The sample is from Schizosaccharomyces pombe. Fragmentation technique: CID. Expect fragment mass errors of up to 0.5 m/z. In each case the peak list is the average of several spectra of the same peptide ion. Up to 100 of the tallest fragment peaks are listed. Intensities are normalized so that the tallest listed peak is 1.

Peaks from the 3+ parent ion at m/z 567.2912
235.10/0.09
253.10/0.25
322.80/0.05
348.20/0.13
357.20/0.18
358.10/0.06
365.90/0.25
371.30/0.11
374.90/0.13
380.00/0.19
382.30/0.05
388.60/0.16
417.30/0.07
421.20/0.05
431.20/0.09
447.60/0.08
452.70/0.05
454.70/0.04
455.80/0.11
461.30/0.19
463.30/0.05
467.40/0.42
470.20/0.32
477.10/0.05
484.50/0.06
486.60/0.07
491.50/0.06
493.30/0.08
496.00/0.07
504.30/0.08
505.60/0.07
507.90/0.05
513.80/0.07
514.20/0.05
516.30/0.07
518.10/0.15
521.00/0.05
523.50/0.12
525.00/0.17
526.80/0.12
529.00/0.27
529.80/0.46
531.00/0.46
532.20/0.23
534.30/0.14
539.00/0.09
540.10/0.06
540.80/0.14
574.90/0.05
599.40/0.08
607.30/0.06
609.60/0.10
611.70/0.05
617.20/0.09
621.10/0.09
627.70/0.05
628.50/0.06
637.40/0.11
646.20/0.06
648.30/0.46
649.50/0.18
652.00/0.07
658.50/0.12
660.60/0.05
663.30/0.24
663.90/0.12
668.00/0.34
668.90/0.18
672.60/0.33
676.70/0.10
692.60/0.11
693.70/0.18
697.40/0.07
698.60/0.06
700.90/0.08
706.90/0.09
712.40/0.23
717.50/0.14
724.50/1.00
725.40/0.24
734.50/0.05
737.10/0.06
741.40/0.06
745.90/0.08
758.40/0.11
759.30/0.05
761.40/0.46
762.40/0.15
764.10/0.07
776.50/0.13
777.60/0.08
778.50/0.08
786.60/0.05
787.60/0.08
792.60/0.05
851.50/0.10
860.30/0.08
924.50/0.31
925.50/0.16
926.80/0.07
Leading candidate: DHLWSHYLYQPLK, very strong, 99%
Modifications: none; Formula: C82H114N20O20; Monoisotopic mass: 1698.8518 Da; Intensity explained: 37%; Cleavages seen: 8 of 12; Residues whose order the peaks leave open: D1-H2, Y9-Q10, P11-K13
Annotated peaks:
357.20  y3
648.30  y5
761.40  y6
924.50  y7
531.00  y8++
574.90  y9++
668.00  y10++
724.50  y11++
253.10  b2
388.60  b6++
470.20  b7++
526.80  b8++
672.60  b10++
461.30  b7-H2O++
599.40  b9-H2O++
358.10  y3 isotope
762.40  y6 isotope
925.50  y7 isotope